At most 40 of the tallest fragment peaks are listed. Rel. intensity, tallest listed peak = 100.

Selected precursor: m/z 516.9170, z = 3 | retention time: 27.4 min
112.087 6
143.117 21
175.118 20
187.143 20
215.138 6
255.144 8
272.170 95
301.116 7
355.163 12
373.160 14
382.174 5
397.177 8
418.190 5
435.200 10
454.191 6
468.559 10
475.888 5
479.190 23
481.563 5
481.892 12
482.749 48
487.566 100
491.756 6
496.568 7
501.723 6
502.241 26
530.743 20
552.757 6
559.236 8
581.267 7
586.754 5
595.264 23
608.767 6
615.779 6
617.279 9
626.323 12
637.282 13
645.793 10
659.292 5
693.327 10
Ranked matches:
1) TLTVNEARPQEPR + a calcium ion in place of two protons (+37.947 Da) (site open) (about even)
Observed mass: 1547.729 Da
Peak labels: y_2 (272.170) | y_1 (175.118) | a_2 (187.143) | y_5 (626.323) | y_10++ (617.279) | y_9-NH3++ (559.236) | y_2-NH3 (255.144) | b_2 (215.138) | y_10-NH3++ (608.767) | y_8-H2O++ (501.723) | Imm-R-NH3 (112.087) | y_11-NH3++ (659.292)

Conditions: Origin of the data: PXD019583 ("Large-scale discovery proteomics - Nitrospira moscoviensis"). The sample derives from Nitrospira moscoviensis. Enzymatic digestion was performed using trypsin. Instrument of acquisition: Q Exactive.